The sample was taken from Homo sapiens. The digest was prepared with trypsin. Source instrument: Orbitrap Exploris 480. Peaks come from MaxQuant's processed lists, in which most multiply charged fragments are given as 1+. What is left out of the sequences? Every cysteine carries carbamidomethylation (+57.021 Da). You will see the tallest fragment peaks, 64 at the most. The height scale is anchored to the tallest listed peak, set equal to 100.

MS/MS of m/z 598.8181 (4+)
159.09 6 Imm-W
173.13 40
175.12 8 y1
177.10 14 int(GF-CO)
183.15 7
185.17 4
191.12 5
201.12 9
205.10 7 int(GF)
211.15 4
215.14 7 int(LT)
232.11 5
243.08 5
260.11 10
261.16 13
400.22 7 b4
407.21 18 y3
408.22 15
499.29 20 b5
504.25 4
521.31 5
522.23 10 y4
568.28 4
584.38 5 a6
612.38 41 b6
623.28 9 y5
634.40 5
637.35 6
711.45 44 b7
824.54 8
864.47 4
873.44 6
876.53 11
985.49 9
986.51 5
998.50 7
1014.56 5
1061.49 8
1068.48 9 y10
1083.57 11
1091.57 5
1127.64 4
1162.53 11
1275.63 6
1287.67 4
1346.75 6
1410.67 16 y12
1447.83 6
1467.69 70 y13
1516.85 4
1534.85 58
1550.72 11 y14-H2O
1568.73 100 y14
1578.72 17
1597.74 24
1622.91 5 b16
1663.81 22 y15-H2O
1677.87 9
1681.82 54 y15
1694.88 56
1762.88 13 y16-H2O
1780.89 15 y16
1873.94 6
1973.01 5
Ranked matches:
1. KGDVVIVLTGWRPGSGFTN(deam)TMR (secure, 99%)
PTMs: deamidation on N19; Bonds covered: 13 of 21; From protein: Pyruvate kinase PKM (PKM, P14618); Residues: 505-526; Protein's organism: Homo sapiens